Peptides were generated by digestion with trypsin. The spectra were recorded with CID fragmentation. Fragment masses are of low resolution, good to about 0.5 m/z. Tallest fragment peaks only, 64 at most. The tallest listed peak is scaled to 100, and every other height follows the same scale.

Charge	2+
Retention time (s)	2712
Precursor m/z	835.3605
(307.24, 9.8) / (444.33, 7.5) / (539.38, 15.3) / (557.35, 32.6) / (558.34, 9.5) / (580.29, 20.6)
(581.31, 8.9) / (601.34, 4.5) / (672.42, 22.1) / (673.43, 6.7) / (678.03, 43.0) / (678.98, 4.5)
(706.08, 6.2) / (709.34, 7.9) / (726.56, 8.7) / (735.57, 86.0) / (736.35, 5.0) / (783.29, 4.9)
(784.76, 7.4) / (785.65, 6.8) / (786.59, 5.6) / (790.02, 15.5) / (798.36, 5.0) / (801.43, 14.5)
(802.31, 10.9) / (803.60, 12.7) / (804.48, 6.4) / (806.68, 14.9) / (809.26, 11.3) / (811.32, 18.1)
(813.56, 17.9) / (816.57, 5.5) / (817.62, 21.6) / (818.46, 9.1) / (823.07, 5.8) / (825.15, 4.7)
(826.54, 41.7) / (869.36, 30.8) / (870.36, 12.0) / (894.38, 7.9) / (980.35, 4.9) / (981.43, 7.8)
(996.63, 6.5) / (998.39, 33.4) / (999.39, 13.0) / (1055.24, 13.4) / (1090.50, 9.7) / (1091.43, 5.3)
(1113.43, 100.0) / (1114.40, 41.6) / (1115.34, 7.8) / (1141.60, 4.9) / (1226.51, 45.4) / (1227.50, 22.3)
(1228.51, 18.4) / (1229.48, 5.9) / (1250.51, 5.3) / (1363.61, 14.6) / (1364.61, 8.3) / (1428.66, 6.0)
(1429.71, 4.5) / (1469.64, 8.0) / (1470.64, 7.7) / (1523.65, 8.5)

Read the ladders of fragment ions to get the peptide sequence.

The neutral mass is 1668.706 Da for the 2+ precursor at m/z 835.3605.

Reading the y ions from the C-terminus, with water plus a proton (19.018) as the start:
y2 307.24: +288.22 = a gap that fits C(+57.02) + K/Q (order open)
y4 580.29: +273.05 = a gap that fits C(+57.02) + L/I, or S + W (order open)
y5 709.34: +129.05 = E
y6 869.36: +160.02 = C(+57.02)
y7 998.39: +129.03 = E
y8 1113.43: +115.04 = D
y9 1226.51: +113.08 = L/I
y11 1469.64: +243.13 = a gap that fits D + K/Q, or E + N, or G + W, or R + S (order open)
Going from the last y ion to the whole peptide (MH+): 200.07 = a gap that fits A + E, or L/I + S, or T + V (order open)

Start at 1.007 (a proton) and follow the b series from the N-terminus:
b ion 444.33: +443.32 = a gap that this step does not resolve
b ion 557.35: +113.02 = L/I
b ion 672.42: +115.07 = D
b ion 801.43: +129.01 = E
b ion 1090.50: +289.07 = a gap that fits C(+57.02) + E (order open)
b ion 1250.51: +160.01 = C(+57.02)
b ion 1363.61: +113.10 = L/I
b ion 1523.65: +160.04 = C(+57.02)
From the last b ion to the whole peptide (MH+, less water): 128.05 = K/Q

Combined: {200.07}{243.13}LDEC(cam)EC(cam)LC(cam)(K/Q). These steps give only the mass of each gap. Each L may be isoleucine.

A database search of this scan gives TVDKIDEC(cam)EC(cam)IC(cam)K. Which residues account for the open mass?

TV accounts for the 200.07 gap (calc. 200.116).
DK accounts for the 243.13 gap (calc. 243.122).
Whole peptide: calculated 1668.716 Da, measured 1668.706.

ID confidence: good
Fragment annotation: y2 (307.24); b4 (444.33); b5-18 (539.38); b5 (557.35); b5 isotope (558.34); y4 (580.29); y4 isotope (581.31); b6 (672.42); b6 isotope (673.43); y10^2+ (678.03); y5 (709.34); y11-18^2+ (726.56); y11^2+ (735.57); b7-18 (783.29); b7 (801.43); prec-18^2+ (826.54); y6 (869.36); y6 isotope (870.36); y7-18 (980.35); y7-17 (981.43); y7 (998.39); y7 isotope (999.39); b9 (1090.50); b9 isotope (1091.43); y8 (1113.43); y8 isotope (1114.40); y9 (1226.51); y9 isotope (1227.50); b10 (1250.51); b11 (1363.61); b11 isotope (1364.61); y11 (1469.64); y11 isotope (1470.64); b12 (1523.65)